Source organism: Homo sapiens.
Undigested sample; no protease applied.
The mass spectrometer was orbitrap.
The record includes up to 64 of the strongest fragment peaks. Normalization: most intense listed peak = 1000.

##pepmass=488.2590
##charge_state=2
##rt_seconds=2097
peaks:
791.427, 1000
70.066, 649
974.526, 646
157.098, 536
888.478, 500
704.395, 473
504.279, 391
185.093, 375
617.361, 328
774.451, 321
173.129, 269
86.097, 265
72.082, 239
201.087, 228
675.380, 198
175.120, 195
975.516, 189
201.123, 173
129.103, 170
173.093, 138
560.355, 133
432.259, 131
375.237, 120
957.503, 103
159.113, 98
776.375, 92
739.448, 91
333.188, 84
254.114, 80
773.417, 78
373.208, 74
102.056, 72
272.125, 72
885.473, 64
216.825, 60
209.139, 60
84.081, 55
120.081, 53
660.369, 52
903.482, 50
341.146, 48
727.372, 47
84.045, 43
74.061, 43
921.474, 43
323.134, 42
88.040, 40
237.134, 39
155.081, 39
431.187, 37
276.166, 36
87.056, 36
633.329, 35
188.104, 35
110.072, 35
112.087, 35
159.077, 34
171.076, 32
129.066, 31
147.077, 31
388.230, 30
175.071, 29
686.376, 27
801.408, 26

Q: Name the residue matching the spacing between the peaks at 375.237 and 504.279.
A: That is a gap of 129.042, so it matches glutamate (E) (residue mass 129.043).

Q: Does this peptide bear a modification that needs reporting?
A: None.

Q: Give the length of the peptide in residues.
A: 9 amino acid residues.

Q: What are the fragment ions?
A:
y1 +R	175.120
y2 +T	276.166
y3 +V	375.237
y4 +E	504.279
y5 +I	617.361
y6 +S	704.395
y7 +S	791.427
y8 +P	888.478
b2 +SP	185.093
b3 +S	272.125
b8	801.408
y7-H2O	773.417
b3-H2O	254.114
b4-H2O	341.146
a2	157.098
parent	975.516
internal-SS-CO	147.077
internal-SI-CO	173.129
internal-SS	175.071
internal-SI	201.123
imm(P)	70.066
imm(V)	72.082
imm(T)	74.061
imm(E-H2O)	84.045
imm(L/I)	86.097
imm(E)	102.056
imm(R-NH3)	112.087

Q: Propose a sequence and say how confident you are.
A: {"SPSSIEVTR": "99%"}
Another precursor seems to contribute: AEVDKVTGR, 2+, precursor 487.77. Ions: b2 201.087, y3 333.188, y4 432.259, y5 560.355, y6 675.380, y7 774.451